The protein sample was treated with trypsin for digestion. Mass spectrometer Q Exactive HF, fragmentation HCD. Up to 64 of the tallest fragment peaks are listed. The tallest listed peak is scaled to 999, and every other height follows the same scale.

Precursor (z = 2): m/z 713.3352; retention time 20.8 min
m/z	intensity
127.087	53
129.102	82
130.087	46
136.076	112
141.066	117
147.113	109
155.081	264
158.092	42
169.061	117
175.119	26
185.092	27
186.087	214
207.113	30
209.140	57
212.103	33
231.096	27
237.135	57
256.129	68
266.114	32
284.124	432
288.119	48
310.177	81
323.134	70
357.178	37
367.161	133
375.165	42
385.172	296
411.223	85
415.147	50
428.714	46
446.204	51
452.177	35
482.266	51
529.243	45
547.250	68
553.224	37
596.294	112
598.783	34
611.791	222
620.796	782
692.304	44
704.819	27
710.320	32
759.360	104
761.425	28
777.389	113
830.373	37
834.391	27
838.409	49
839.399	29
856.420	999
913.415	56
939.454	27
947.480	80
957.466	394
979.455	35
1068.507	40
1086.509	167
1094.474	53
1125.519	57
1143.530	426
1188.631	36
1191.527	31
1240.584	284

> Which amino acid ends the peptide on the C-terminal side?
Lysine, written K.

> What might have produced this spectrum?
ANPGETPYNATYK
Probability correct: 99%

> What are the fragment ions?
127.087 internal-PG-28, 129.102 y1-18, 130.087 y1-17, 136.076 imm. Y, 147.113 y1, 155.081 internal-PG, 158.092 a2, 169.061 b2-17, 186.087 b2, 212.103 internal-NP, 231.096 internal-ET, 266.114 b3-17, 284.124 internal-PGE, 288.119 internal-GET, 310.177 y2, 323.134 b4-17, 375.165 internal-PYN, 385.172 internal-PGET, 411.223 y3, 428.714 y7^2+, 446.204 internal-PYNA, 452.177 b5-17, 547.250 internal-PYNAT, 553.224 b6-17, 611.791 y11-18^2+, 620.796 y11^2+, 704.819 prec-17^2+, 759.360 y6, 830.373 b8, 838.409 y7-18, 839.399 y7-17, 856.420 y7, 939.454 y8-18, 957.466 y8, 1068.507 y9-18, 1086.509 y9, 1125.519 y10-18, 1143.530 y10, 1240.584 y11

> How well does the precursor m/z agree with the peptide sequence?
m/z (calc) = 713.3359; error = -1.0 ppm.

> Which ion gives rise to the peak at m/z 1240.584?
The m/z 1240.584 peak is y11, meaning the last 11 residues (PGETPYNATYK), charge 1+.

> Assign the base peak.
The m/z 856.420 peak is y7, meaning the last 7 residues (PYNATYK), charge 1+.

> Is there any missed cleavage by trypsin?
No missed cleavages.